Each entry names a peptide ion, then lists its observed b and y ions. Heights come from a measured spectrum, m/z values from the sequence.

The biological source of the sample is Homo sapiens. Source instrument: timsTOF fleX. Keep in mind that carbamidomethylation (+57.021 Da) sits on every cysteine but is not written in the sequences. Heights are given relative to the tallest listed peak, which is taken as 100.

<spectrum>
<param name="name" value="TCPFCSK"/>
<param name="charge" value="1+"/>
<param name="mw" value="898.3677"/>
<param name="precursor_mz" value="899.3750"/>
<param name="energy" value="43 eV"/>
<ms2>
  <ion Mz="394.1755" int="27.1" assignment="y3"/>
  <ion Mz="506.2068" int="18.8" assignment="b4"/>
  <ion Mz="638.2966" int="100.0" assignment="y5"/>
  <ion Mz="666.2374" int="18.2" assignment="b5"/>
  <ion Mz="798.3273" int="20.3" assignment="y6"/>
</ms2>
</spectrum>

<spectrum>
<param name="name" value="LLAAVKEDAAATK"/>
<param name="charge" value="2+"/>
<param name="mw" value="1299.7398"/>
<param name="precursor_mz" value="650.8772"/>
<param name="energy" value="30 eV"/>
<ms2>
  <ion Mz="298.2125" int="40.2" assignment="b3"/>
  <ion Mz="461.2718" int="62.5" assignment="y5"/>
  <ion Mz="468.3181" int="100.0" assignment="b5"/>
  <ion Mz="705.3414" int="38.4" assignment="y7"/>
  <ion Mz="833.4363" int="19.6" assignment="y8"/>
  <ion Mz="840.4825" int="72.3" assignment="b8"/>
  <ion Mz="932.5048" int="66.9" assignment="y9"/>
  <ion Mz="982.5568" int="20.5" assignment="b10"/>
  <ion Mz="1003.5419" int="37.5" assignment="y10"/>
  <ion Mz="1053.5939" int="54.4" assignment="b11"/>
  <ion Mz="1074.5790" int="18.8" assignment="y11"/>
  <ion Mz="1154.6416" int="17.0" assignment="b12"/>
</ms2>
</spectrum>

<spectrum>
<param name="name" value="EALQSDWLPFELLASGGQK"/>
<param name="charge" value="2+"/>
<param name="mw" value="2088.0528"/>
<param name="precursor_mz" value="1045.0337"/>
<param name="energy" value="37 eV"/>
<ms2>
  <ion Mz="442.2296" int="93.7" assignment="b4"/>
  <ion Mz="476.2463" int="88.6" assignment="y5"/>
  <ion Mz="529.2617" int="100.0" assignment="b5"/>
  <ion Mz="773.4516" int="67.1" assignment="y8"/>
  <ion Mz="943.4520" int="50.6" assignment="b8"/>
  <ion Mz="1146.6154" int="58.3" assignment="y11"/>
  <ion Mz="1445.7787" int="45.6" assignment="y13"/>
</ms2>
</spectrum>

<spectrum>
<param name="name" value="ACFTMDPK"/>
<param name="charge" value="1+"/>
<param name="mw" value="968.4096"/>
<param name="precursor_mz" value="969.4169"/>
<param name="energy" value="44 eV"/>
<ms2>
  <ion Mz="359.1925" int="37.0" assignment="y3"/>
  <ion Mz="480.1911" int="100.0" assignment="b4"/>
  <ion Mz="490.2330" int="100.0" assignment="y4"/>
  <ion Mz="591.2807" int="13.7" assignment="y5"/>
  <ion Mz="726.2585" int="16.4" assignment="b6"/>
  <ion Mz="738.3491" int="71.2" assignment="y6"/>
</ms2>
</spectrum>